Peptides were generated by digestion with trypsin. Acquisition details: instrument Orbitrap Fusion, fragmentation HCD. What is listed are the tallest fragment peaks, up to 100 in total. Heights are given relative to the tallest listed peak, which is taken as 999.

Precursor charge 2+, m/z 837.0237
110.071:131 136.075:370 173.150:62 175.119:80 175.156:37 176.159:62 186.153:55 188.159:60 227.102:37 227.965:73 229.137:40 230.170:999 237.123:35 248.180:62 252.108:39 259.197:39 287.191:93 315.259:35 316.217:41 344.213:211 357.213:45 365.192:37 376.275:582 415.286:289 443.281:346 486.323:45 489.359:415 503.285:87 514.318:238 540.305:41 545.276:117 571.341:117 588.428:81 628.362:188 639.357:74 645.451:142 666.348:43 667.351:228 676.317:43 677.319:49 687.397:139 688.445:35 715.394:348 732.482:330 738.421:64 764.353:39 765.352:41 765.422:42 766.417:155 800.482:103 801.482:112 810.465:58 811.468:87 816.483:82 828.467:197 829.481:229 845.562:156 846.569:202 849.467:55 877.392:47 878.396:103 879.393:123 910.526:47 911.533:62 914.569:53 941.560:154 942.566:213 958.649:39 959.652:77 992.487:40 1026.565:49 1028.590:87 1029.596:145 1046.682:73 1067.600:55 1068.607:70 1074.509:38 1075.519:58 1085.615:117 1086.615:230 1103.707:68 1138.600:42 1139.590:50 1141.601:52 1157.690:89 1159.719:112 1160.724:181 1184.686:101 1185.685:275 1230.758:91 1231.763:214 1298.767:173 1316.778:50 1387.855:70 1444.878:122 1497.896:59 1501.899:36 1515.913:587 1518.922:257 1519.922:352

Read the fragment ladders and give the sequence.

Converting the precursor at m/z 837.0237 (2+) to neutral mass gives 1672.033 Da.

In the y series, reading runs from the C-terminus and begins at water plus a proton (19.018):
y1 376.275: +357.257 = K(+229.16)
y2 489.359: +113.084 = L/I
y3 588.428: +99.069 = V
y4 645.451: +57.023 = G
y5 732.482: +87.031 = S
y6 845.562: +113.080 = L/I
y7 958.649: +113.087 = L/I
y 1159.719: +201.070 = a gap that fits N + S (order open)
y 1230.758: +71.039 = A
From the end of the y ladder to the whole peptide (MH+): 442.28 = a gap that fits G + R, or N + V, after taking off the terminal +229.16 (order open)

Series: b; read from: N-terminus; start: a proton (1.007):
b1 287.191: +286.184 = G with the terminal +229.16
b2 344.213: +57.022 = G
b3 443.281: +99.068 = V
b4 514.318: +71.037 = A
b5 571.341: +57.023 = G
b6 628.362: +57.021 = G
b7 715.394: +87.032 = S
b9 941.560: +226.166 = a mass that would fit L/I + L/I
b10 1028.590: +87.030 = S
b11 1085.615: +57.025 = G
b12 1184.686: +99.071 = V
From the final b ion to the full peptide (MH+, water subtracted): 470.34 = a gap that fits K(+229.16) + L/I (order open)

[TMT6plex]-GGVAGGSILSGVLK[TMT6plex] is the matched peptide, and its calculated mass is 1672.029 Da. Telling L from I takes more than these masses.

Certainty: very strong
What each peak is: 230.170 (tag ion); 376.275 (y(1)); 489.359 (y(2)); 715.394 (b(7)); 443.281 (b(3)); 732.482 (y(5)); 415.286 (a(3)); 514.318 (b(4)); 344.213 (b(2)); 628.362 (b(6)); 845.562 (y(6)); 941.560 (b(9)); 645.451 (y(4)); 687.397 (a(7)); 571.341 (b(5)); 1085.615 (b(11)); 1159.719 (y(10)); 1184.686 (b(12)); 287.191 (b(1)); 1230.758 (y(11)); 1028.590 (b(10)); 588.428 (y(3)); 1068.607 (b(11)-H2O isotope); 810.465 (b(8)-H2O); 1067.600 (b(11)-H2O); 486.323 (a(4)); 357.213 (int(LSGV)); 316.217 (a(2)); 259.197 (a(1)); 958.649 (y(7))